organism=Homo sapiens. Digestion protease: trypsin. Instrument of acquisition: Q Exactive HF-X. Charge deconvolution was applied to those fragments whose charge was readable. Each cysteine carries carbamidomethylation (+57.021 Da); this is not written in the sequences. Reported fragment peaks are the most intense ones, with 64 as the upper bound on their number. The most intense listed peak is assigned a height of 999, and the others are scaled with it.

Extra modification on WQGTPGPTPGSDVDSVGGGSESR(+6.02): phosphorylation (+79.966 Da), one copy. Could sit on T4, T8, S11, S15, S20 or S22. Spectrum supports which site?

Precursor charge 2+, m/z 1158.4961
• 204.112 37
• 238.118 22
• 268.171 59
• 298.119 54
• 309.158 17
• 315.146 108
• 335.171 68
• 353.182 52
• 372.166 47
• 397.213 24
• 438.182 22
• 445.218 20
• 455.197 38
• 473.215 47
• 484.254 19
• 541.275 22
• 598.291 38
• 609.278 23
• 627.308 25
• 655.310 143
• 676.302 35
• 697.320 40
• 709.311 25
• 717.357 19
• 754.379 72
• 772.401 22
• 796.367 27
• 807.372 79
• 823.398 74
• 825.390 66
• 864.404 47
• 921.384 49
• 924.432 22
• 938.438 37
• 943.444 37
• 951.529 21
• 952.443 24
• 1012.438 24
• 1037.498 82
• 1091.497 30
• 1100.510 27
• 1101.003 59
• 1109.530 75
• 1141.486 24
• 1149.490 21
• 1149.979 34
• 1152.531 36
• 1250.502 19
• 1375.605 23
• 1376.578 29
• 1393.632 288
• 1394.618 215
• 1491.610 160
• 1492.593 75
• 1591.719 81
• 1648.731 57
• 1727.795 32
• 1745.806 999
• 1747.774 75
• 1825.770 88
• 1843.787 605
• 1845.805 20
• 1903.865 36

The peptide is WQGTPGPTPGSDVDS(+79.97)VGGGSESR(+6.02); the site is S15. ion(s): y9 at 921.384 and y12 at 1250.502 | fits: S15 | does not fit: S11. y6 at 598.291, y7 at 655.310 and y8 at 754.379: consistent with S15, not with S20. Looking at b8 at 825.390, y9 at 921.384 and y15 at 1491.610, the match is with S15, not with T8.

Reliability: 99%
Fragment ions: y2 +SR(+6.02) at 268.171, y3 +E at 397.213, y5 +GS at 541.275, y6 +G at 598.291, y7 +G at 655.310, y8 +V at 754.379, y9 +S(+79.97) at 921.384, y12 +DVD at 1250.502, y15 +PGS at 1491.610, y19 at 1843.787, b2 +WQ at 315.146, b3 +G at 372.166, b4 +T at 473.215, b8 at 825.390, y9-H3PO4 at 823.398, y10-H3PO4 at 938.438, y11-H3PO4 at 1037.498, y12-H3PO4 at 1152.531, y15-H3PO4 at 1393.632, y15-H3PO4^2 at 697.320, y17-H3PO4 at 1591.719, y17-H3PO4^2 at 796.367, y19-H3PO4 at 1745.806, y19-H2O at 1825.770, y21-H3PO4 at 1903.865, y21-H3PO4^2 at 952.443, b2-NH3 at 298.119, b6-H2O at 609.278, b8-H2O at 807.372, a4 at 445.218, precursor-H2O^2 at 1149.490, precursor-NH3^2 at 1149.979, internal TPGP at 353.182